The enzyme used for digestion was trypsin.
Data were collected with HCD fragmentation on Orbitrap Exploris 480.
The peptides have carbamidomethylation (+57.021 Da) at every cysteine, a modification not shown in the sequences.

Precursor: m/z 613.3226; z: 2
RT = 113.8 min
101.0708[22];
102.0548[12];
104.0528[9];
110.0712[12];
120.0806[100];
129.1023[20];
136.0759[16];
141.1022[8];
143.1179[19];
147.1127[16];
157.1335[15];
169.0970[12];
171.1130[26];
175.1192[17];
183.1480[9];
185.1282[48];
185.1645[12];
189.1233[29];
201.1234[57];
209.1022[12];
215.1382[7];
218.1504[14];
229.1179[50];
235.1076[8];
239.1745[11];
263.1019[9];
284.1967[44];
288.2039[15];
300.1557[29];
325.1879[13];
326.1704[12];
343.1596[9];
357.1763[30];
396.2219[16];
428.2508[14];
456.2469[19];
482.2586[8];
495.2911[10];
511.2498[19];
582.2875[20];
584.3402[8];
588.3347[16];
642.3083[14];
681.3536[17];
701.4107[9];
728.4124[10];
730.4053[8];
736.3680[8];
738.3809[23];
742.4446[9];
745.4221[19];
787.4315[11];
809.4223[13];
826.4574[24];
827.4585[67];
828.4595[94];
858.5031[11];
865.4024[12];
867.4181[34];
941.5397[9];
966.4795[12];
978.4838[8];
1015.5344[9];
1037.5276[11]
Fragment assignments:
y2 +VA: 189.1233
y7: 584.3402
b2 +DL: 229.1179
b3 +A: 300.1557
b4 +G: 357.1763
b5 +V: 456.2469
b7 +AD: 642.3083
b10 +PGA: 867.4181
b11 +V: 966.4795
b12 +A: 1037.5276
y2-H2O: 171.1130
y8-H2O: 681.3536
a2: 201.1234
a5: 428.2508
internal PGAV: 325.1879
internal GVAD: 343.1596
internal PGAVA: 396.2219
internal PGAVAV: 495.2911
What it could be: {"DLAGVADPGAVAVA": 0.99}
Modifications: none
Theoretical neutral mass: 1224.6350 Da
Precursor mass error: -3.6 ppm
Bond coverage: 8 of 13
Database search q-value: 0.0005
Precursor neutral mass: 1224.631 Da
Termini: one end was not made by the enzyme